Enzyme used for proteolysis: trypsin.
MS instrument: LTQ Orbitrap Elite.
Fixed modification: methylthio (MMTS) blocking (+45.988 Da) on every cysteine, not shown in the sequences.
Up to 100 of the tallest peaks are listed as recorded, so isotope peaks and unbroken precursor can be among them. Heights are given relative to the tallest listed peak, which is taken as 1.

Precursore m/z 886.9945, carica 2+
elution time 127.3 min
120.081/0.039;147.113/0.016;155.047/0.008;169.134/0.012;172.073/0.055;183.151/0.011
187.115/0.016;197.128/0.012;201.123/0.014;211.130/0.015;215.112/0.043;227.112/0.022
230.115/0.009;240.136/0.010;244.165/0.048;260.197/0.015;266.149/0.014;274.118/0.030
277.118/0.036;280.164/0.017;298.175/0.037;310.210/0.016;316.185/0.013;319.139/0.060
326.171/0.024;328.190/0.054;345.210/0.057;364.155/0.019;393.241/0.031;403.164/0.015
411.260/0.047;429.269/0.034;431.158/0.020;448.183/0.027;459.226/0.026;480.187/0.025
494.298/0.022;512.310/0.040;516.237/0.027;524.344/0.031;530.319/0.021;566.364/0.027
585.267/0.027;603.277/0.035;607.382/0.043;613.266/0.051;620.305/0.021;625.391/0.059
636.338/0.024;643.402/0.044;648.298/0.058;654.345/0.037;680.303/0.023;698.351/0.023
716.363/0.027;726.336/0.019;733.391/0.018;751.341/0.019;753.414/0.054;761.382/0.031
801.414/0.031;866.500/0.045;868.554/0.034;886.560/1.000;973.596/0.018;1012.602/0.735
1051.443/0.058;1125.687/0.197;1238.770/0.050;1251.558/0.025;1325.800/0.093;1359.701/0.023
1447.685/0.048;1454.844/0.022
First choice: unassigned